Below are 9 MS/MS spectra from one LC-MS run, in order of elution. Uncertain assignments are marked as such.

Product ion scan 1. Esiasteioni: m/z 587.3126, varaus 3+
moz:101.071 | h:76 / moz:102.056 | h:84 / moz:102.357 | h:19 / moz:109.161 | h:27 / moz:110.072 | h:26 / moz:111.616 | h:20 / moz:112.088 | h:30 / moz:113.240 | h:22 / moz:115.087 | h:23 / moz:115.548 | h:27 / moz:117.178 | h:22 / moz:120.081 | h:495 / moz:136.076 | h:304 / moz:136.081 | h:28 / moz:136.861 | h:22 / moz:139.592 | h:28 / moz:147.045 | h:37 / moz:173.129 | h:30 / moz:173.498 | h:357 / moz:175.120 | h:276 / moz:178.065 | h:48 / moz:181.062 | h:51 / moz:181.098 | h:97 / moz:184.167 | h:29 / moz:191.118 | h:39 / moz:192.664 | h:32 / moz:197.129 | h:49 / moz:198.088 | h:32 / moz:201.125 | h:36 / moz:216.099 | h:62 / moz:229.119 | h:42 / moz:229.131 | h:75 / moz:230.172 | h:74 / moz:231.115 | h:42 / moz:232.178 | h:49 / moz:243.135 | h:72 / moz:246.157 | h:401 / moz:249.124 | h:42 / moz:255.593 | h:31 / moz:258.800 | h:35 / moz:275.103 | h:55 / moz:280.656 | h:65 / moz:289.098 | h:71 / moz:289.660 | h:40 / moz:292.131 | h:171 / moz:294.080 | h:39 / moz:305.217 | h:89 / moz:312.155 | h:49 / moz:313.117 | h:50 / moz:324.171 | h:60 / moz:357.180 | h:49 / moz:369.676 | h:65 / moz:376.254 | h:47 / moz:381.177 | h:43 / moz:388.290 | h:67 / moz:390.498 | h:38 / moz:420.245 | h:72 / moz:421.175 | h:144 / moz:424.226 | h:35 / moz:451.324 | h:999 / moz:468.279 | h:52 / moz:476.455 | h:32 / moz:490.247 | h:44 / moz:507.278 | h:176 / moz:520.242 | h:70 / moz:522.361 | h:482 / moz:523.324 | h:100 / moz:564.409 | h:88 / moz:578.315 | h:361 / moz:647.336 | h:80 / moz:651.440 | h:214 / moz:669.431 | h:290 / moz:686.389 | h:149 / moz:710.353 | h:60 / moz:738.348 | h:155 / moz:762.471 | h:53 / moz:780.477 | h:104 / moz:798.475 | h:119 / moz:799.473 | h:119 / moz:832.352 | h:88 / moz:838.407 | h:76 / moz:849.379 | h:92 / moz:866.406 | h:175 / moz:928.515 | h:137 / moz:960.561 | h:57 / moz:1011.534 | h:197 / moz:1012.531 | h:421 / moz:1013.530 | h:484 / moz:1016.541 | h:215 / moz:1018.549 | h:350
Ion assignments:
  101.071 imm Q
  102.056 imm E
  120.081 imm F
  136.076 imm Y
  275.103 b2-NH3+
  292.131 b2+
  305.217 whole tag
  357.180 QEV internal
  421.175 b3+
  451.324 y1+
  520.242 b4+
  522.361 y2+
  669.431 y3+
  798.475 y4+
  799.473 y4+ isotope
  832.352 b7-NH3+
  849.379 b7+
Rank 1: YQEVTNNLEFAK[TMTpro]
Chance of being right: 0.99
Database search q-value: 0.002 | Neutral mass: 1758.916 Da | Order not fixed by the main ion series: Y1-Q2, T5-N7

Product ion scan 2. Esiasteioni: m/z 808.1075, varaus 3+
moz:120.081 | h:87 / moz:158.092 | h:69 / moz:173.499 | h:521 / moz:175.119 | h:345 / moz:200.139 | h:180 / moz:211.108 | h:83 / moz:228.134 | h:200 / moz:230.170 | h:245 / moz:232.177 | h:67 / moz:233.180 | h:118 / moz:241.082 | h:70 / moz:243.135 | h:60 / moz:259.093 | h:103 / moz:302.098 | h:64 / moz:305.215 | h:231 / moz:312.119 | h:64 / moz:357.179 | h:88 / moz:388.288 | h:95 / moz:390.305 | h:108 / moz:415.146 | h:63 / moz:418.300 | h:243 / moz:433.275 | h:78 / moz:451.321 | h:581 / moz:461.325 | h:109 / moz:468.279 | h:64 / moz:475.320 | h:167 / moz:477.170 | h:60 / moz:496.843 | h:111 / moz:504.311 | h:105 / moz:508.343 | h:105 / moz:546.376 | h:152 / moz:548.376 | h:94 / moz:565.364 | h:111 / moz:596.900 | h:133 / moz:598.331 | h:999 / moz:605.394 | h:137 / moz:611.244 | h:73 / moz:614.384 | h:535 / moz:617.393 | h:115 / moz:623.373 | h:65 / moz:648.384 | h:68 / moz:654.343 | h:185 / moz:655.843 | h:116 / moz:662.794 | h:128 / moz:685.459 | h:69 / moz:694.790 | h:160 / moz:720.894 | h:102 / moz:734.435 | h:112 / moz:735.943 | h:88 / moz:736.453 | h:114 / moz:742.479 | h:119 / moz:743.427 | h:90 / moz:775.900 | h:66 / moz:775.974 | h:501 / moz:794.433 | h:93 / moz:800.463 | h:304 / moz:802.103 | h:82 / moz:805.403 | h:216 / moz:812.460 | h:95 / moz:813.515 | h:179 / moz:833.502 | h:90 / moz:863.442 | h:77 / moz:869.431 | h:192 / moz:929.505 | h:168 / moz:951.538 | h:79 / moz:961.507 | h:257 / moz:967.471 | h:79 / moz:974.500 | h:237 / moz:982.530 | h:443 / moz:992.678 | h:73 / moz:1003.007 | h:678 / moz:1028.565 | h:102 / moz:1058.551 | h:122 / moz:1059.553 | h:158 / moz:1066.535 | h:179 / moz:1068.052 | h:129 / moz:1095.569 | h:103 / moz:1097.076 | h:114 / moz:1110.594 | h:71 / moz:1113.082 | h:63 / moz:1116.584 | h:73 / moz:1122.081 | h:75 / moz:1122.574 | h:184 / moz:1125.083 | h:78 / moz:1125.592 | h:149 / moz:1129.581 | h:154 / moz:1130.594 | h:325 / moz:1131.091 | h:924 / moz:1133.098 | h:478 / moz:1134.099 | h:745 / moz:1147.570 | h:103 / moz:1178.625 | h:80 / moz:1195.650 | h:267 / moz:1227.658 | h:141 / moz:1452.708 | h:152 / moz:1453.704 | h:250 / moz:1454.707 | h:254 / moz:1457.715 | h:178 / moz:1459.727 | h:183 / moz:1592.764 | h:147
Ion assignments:
  158.092 y1-NH3+
  175.119 y1+
  302.098 GED internal
  305.215 whole tag
  390.305 a1+
  415.146 P[Oxidation]GED internal
  418.300 b1+
  475.320 b2+
  598.331 y12++
  655.843 y13++
  685.459 b4+
  720.894 b12++
  742.479 b5+
  802.103 precursor-H2O+++
  805.403 y16++
  812.460 y8+
  813.515 b6+
  869.431 y18++
  974.500 y20++
  982.530 y10+
  1003.007 y21++
  1059.553 b20-NH3++
  1068.052 b20++
  1178.625 y12-NH3+
  1195.650 y12+
  1227.658 b10+
  1592.764 y16-NH3+
Rank 1: [TMTpro]-LGPLGAP[Oxidation]GEDGRP[Oxidation]GPP[Oxidation]GSIGIR
Chance of being right: 0.70
Neutral mass: 2421.301 Da

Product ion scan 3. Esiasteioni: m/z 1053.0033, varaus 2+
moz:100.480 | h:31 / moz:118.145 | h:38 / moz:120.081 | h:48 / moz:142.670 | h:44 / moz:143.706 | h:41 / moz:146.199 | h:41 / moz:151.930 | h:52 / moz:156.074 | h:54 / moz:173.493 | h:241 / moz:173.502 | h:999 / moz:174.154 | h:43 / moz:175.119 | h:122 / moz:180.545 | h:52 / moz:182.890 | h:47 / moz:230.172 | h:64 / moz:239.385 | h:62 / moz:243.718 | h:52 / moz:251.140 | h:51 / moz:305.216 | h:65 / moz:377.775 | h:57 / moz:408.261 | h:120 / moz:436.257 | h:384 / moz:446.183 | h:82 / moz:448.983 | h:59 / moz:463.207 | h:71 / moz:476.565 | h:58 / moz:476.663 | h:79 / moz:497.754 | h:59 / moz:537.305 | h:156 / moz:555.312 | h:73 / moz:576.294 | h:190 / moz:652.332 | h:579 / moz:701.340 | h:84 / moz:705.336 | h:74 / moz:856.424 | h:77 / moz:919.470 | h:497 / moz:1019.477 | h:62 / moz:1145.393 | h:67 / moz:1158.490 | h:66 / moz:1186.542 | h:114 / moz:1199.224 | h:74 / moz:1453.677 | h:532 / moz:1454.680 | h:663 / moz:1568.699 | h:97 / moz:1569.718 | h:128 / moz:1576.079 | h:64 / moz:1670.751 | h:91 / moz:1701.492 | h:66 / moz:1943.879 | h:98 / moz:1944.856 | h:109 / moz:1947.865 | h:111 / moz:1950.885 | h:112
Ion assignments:
  120.081 imm F
  175.119 y1+
  305.216 whole tag
  408.261 a1+
  436.257 b1+
  446.183 y3-NH3+
  463.207 y3+
  537.305 b2+
  576.294 y4+
  652.332 b3+
  705.336 y5+
  856.424 b5+
  919.470 y7+
  1186.542 b9+
  1453.677 y13+
  1454.680 y13+ isotope
  1568.699 y14+
Rank 1: [TMTpro]-MTN[Deamidated]GFSGADLTEIC[Carbamidomethyl]QR
Chance of being right: 0.99
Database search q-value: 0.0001 | Neutral mass: 2103.992 Da | Order not fixed by the main ion series: G4-F5, S6-D9, L10-T11, C14-Q15

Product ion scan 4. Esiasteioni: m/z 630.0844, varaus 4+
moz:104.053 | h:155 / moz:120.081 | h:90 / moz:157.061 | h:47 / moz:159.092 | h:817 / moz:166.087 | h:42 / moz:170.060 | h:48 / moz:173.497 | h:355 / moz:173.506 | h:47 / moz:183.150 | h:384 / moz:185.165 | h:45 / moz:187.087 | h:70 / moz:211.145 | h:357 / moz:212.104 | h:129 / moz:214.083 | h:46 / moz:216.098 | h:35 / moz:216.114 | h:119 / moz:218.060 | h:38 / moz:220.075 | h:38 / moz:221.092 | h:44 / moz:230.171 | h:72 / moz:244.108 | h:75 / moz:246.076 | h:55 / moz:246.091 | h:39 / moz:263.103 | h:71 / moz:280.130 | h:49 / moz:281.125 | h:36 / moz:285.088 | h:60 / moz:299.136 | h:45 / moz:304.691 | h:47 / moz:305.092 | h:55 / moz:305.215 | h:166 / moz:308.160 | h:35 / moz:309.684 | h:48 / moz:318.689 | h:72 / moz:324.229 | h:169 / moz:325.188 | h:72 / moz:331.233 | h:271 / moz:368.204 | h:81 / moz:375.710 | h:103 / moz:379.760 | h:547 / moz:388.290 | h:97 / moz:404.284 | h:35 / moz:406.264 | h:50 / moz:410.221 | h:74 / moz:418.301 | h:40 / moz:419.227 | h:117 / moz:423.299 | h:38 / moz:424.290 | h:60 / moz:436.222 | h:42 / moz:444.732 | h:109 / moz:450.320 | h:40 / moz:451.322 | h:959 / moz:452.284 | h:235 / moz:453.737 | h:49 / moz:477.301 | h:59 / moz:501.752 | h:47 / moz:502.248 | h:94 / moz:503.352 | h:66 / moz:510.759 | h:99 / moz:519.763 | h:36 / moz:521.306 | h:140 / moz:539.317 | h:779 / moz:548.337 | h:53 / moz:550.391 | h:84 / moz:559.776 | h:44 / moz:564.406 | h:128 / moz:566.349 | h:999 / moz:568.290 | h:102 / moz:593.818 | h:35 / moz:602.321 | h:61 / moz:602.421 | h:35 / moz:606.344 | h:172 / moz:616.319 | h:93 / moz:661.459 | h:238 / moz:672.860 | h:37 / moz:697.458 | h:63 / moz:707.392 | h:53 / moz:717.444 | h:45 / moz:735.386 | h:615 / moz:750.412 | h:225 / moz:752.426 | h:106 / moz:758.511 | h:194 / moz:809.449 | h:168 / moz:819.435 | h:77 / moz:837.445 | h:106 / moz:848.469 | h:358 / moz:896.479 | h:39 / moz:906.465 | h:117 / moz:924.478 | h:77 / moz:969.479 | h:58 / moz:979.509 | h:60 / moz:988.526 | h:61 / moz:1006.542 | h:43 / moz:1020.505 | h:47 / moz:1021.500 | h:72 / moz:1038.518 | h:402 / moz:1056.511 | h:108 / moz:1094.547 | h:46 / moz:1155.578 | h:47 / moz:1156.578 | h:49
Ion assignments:
  120.081 imm F
  159.092 imm W
  183.150 PI-CO internal
  211.145 PI internal
  212.104 PN internal
  216.114 GW-CO internal
  218.060 C[Carbamidomethyl]G internal
  244.108 GW internal
  281.125 SPN-H2O internal
  299.136 SPN internal
  305.092 SC[Carbamidomethyl]G internal
  305.215 whole tag
  324.229 PII internal
  325.188 NPI internal
  368.204 y3-NH3++
  423.299 PIIV internal
  424.290 a1+
  451.322 y1+
  452.284 b1+
  521.306 b2-H2O+
  539.317 b2+
  548.337 y2-H2O+
  566.349 y2+
  750.412 b4+
  752.426 y3+
  809.449 y4+
  819.435 b5-H2O+
  837.445 b5+
  896.479 a6+
  906.465 b6-H2O+
  924.478 b6+
  969.479 y5+
  1020.505 b7-H2O+
  1021.500 b7-NH3+
  1038.518 b7+
  1056.511 y6+
  1155.578 y7+
  1156.578 y7+ isotope
Rank 1: [TMTpro]-FSPNSSNPIIVSC[Carbamidomethyl]GWDK[TMTpro] picked at isotope +1
Chance of being right: 0.99
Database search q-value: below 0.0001 | Neutral mass: 2516.308 Da (M+1 peak) | Order not fixed by the main ion series: P3-N4, P8-I10

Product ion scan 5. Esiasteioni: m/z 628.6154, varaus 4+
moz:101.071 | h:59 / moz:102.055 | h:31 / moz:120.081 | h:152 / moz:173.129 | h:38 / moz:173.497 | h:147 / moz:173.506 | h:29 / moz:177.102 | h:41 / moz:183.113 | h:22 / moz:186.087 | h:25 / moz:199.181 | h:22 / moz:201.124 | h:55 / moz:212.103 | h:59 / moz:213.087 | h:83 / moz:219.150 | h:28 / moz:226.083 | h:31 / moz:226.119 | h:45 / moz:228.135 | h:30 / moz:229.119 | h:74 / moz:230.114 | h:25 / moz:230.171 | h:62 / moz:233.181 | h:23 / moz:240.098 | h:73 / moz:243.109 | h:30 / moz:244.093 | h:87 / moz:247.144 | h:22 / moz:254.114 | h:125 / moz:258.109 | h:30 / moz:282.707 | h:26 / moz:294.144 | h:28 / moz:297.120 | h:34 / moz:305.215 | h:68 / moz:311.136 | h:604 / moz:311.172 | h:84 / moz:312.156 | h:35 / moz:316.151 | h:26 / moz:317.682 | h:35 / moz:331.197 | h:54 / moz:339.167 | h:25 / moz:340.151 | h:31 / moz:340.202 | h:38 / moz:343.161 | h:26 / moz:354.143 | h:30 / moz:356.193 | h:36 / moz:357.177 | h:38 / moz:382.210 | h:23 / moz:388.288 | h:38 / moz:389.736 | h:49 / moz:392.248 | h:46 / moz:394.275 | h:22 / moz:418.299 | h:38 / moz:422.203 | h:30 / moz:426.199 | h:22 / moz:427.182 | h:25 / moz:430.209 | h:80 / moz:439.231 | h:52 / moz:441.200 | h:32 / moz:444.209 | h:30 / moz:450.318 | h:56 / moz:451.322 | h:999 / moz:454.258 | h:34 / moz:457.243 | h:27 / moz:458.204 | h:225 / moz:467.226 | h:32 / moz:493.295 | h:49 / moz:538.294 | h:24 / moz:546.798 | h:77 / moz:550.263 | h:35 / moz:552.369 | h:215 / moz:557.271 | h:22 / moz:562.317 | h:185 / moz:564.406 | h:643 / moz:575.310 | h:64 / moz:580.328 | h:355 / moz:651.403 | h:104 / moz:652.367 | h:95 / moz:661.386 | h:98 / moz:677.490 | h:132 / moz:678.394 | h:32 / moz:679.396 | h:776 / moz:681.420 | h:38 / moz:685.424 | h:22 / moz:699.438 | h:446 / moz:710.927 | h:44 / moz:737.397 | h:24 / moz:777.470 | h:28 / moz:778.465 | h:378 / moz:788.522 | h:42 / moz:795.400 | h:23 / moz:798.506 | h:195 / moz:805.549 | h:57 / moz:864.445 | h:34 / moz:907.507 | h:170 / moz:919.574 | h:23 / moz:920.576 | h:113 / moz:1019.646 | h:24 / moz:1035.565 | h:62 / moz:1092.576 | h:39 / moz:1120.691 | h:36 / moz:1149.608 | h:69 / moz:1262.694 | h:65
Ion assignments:
  101.071 imm Q
  102.055 imm E
  173.129 TV-CO internal
  183.113 TV-H2O internal
  186.087 QG internal
  201.124 TV internal
  212.103 QT-H2O internal
  228.135 GGI internal
  229.119 VE internal
  230.114 QT internal
  240.098 EQ-H2O internal
  243.109 QGG internal
  244.093 DQ internal
  258.109 EQ internal
  282.707 y2++
  305.215 whole tag
  316.151 TVD internal
  339.167 VEQ-H2O internal
  343.161 VDQ internal
  356.193 QGGI internal
  357.177 VEQ internal
  392.248 b1+
  444.209 QTVD internal
  451.322 y1+
  493.295 b2+
  562.317 b3-H2O+
  564.406 y2+
  580.328 b3+
  651.403 a4+
  661.386 b4-H2O+
  677.490 y3+
  679.396 b4+
  681.420 y9++
  778.465 b5+
  788.522 y4-NH3+
  805.549 y4+
  907.507 b6+
  920.576 y5+
  1019.646 y6+
  1035.565 b7+
  1120.691 y7+
  1149.608 b9+
  1262.694 b10+
Rank 1: [TMTpro]-STSVVEQGGIQTVDQLIK[TMTpro] picked at isotope +1
Chance of being right: 0.99
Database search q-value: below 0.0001 | Neutral mass: 2510.432 Da (M+1 peak) | Order not fixed by the main ion series: none

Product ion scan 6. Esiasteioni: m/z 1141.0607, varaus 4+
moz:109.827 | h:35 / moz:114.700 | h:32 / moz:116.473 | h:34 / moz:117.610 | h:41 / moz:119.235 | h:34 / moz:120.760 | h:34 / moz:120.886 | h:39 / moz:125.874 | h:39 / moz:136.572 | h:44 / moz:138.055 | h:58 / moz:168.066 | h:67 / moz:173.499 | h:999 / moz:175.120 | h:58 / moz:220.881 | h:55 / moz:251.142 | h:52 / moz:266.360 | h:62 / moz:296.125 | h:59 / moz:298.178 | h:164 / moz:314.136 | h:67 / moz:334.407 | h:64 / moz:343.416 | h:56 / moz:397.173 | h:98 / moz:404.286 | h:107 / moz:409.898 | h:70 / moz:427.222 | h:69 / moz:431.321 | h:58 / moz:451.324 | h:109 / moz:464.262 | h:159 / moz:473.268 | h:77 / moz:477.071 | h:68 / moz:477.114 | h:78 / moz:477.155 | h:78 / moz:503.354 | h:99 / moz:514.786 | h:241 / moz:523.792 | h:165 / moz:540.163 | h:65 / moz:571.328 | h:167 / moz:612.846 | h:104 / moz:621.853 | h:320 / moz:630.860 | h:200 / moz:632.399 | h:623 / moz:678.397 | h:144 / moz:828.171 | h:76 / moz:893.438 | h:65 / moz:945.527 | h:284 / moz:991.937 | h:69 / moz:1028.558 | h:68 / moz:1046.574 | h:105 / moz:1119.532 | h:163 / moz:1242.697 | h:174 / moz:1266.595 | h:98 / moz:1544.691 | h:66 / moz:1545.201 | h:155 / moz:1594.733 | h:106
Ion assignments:
  175.120 y1+
  296.125 EPS-H2O internal
  314.136 EPS internal
  404.286 b1+
  427.222 PTEV internal
  503.354 b2+
  632.399 b3+
  893.438 y8+
  945.527 b6+
  1028.558 b7-H2O+
  1046.574 b7+
  1119.532 y10+
  1242.697 b9-H2O+
  1266.595 y11+
  1544.691 y28++
  1545.201 y28++ isotope
Rank 1: [TMTpro]-VVEPSETLTIVSETPTEVHPEPSPSTMDFPESSTTDVQR picked at isotope +1
Chance of being right: 0.90
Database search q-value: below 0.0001 | Neutral mass: 4560.214 Da (M+1 peak) | Order not fixed by the main ion series: P4-E6, L8-V11, S12-D28, P30-E31, S32-Q38

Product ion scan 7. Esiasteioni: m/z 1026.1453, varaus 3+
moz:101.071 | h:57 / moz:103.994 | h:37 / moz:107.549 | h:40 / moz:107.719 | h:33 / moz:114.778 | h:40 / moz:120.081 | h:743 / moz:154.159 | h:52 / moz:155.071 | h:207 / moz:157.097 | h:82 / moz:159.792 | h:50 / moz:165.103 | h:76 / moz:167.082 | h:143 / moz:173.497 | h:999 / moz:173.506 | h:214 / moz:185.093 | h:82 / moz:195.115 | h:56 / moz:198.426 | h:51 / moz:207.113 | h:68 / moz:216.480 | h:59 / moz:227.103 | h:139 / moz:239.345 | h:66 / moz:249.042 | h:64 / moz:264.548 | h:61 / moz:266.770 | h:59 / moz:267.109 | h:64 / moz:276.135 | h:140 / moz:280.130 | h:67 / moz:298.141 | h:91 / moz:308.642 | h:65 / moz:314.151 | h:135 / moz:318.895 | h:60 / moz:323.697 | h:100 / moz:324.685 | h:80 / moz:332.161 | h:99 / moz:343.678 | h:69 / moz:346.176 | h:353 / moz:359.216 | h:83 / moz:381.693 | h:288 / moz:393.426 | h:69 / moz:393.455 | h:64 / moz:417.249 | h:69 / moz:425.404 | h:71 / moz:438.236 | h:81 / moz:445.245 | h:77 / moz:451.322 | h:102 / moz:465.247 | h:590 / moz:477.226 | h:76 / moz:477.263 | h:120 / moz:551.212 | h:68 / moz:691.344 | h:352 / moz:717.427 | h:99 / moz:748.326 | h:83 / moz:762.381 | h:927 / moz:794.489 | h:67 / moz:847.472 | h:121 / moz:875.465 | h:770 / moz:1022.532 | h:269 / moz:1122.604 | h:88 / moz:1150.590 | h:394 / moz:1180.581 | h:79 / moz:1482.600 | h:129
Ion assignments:
  101.071 imm Q
  120.081 imm F
  157.097 PS-CO internal
  167.082 PS-H2O internal
  185.093 PS internal
  227.103 PE internal
  267.109 HE internal
  276.135 FQ internal
  280.130 y2+
  298.141 PEA internal
  314.151 PSF-H2O internal
  332.161 PSF internal
  445.245 PSFL internal
  465.247 b1+
  691.344 b3+
  748.326 y6+
  762.381 b4+
  847.472 a5+
  875.465 b5+
  1022.532 b6+
  1122.604 a7+
  1150.590 b7+
  1482.600 y13+
Rank 1: [TMTpro]-C[Carbamidomethyl]PEALFQPSFLGMESC[Carbamidomethyl]GIHETTFN
Chance of being right: 0.90
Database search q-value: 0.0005 | Neutral mass: 3075.414 Da | Order not fixed by the main ion series: P2-E3, P8-L11, G12-I18, H19-T22, F23-N24

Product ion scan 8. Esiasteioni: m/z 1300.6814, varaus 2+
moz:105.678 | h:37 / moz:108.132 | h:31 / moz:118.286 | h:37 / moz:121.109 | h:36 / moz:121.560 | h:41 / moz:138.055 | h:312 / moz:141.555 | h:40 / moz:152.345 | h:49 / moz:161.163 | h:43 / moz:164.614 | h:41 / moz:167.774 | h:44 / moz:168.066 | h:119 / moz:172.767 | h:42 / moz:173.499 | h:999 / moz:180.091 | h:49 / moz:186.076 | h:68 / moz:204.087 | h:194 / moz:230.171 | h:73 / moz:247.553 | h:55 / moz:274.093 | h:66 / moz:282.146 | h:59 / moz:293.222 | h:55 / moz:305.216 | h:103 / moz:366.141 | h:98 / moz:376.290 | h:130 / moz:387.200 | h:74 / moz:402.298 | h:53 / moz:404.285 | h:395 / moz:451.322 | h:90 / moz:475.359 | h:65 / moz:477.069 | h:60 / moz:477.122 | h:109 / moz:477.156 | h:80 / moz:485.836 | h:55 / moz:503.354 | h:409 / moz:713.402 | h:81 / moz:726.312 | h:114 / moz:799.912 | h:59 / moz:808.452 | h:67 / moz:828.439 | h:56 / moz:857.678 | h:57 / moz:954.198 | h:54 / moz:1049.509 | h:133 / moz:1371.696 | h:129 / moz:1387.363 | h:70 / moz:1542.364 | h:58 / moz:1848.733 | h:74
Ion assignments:
  282.146 PPS internal
  305.216 whole tag
  376.290 a1+
  404.285 b1+
  451.322 y1+
  475.359 a2+
  503.354 b2+
  713.402 y3+
  828.439 y4+
  1371.696 y9+
Rank 1: [TMTpro]-VVPPSPMTDPTMLTDMMK[TMTpro] picked at isotope +1
Chance of being right: 0.90
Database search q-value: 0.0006 | Neutral mass: 2599.348 Da (M+1 peak) | Order not fixed by the main ion series: P3-D9, P10-T14

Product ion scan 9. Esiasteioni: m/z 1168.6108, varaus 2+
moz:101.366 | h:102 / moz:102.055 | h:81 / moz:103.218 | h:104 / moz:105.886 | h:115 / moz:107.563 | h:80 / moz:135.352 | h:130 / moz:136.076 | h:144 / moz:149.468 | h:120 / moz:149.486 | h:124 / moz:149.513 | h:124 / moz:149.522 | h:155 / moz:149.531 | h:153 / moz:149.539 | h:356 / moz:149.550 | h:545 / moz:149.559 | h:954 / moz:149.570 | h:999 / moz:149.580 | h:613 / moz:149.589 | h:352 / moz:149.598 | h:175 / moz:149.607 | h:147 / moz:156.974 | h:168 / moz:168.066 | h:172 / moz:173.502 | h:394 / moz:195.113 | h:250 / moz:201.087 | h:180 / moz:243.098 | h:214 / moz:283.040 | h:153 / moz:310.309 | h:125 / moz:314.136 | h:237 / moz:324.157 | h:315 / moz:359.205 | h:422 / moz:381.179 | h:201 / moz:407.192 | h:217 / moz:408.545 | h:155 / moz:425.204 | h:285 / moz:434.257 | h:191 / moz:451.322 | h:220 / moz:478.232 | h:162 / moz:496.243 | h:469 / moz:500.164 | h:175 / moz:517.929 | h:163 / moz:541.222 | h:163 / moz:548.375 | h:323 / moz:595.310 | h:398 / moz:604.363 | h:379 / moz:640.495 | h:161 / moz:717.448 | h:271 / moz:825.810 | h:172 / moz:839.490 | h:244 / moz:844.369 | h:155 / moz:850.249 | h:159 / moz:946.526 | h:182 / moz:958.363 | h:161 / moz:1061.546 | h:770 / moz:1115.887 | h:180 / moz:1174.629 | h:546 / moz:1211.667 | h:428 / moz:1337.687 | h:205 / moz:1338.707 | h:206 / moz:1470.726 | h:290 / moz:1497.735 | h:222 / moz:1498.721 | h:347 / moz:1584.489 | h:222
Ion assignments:
  102.055 imm E
  136.076 imm Y
  434.257 b1+
  604.363 b3+
  717.448 b4+
  839.490 y8+
  946.526 b6+
  1061.546 b7+
  1174.629 b8+
  1337.687 b9+
  1497.735 b10+
Rank 1: [TMTpro]-EGILNDDIYC[Carbamidomethyl]PPETAVLL
Chance of being right: 0.85
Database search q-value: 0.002 | Neutral mass: 2335.207 Da | Order not fixed by the main ion series: G2-I3, N5-D6, P11-L18

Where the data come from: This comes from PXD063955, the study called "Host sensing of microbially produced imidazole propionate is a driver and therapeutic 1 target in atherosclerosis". This one is from Mus musculus. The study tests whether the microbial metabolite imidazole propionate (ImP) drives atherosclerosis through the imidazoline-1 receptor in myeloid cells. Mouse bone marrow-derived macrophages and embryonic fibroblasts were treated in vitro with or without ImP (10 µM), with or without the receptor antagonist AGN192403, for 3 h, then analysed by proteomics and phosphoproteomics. For digestion, trypsin was used. Spectra were acquired by HCD fragmentation; the instrument was Orbitrap Fusion.